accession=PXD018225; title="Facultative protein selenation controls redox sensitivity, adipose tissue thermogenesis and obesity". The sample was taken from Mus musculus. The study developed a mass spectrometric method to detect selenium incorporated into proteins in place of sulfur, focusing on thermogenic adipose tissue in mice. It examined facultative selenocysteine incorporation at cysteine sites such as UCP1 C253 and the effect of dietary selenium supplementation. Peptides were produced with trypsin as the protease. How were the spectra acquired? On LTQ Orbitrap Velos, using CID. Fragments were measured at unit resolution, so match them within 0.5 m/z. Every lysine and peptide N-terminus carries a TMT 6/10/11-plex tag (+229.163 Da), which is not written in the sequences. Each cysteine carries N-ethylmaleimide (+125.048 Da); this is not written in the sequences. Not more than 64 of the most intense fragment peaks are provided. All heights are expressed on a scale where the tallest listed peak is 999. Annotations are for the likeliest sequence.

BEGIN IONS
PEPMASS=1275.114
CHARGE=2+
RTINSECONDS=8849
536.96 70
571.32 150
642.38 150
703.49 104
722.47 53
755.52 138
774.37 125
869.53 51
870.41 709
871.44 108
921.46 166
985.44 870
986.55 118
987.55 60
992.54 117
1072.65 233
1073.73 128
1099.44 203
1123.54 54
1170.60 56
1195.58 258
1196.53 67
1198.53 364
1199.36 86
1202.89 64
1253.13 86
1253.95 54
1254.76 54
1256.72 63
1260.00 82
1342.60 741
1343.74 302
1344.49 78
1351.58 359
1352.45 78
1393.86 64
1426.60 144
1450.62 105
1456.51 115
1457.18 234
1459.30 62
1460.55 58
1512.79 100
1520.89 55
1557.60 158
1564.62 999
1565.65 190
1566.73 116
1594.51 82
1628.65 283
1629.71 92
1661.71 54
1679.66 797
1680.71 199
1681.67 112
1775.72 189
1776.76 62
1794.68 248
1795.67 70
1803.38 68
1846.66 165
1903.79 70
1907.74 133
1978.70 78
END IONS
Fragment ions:
ion	m/z
y14	1564.62
b6	985.44
y15	1679.66
b5	870.41
b8	1198.53
y12	1351.58
b11	1628.65
y16	1794.68
b7	1099.44
y15 isotope	1680.71
y14 isotope	1565.65
b12	1775.72
y9	921.46
b13	1846.66
b10	1557.60
b2	571.32
b3	642.38
b9	1426.60
b4	755.52
y17	1907.74
y8	774.37
b6 isotope	986.55
y10	992.54
b5 isotope	871.44
y13	1450.62
y7	703.49
b11 isotope	1629.71
b8 isotope	1199.36
y18	1978.70
y12 isotope	1352.45
y16 isotope	1795.67
b14	1903.79
a8	1170.60
y11	1123.54
y15-H2O	1661.71
Possible peptides:
  ICALDDNVCMAFAGLTADAR (secure)
Modified residues: only the fixed ones
Chemical formula: C106[13C]4H174N27[15N]O35S3
Bond coverage: 13 of 19
Source protein: Proteasome subunit alpha type-7 (Psma7, Q9Z2U0)
Protein positions: 62-81
Protein's organism: Mus musculus
Neutral mass: 2548.213 Da
Residues whose order the peaks leave open: I1-C2, L15-R20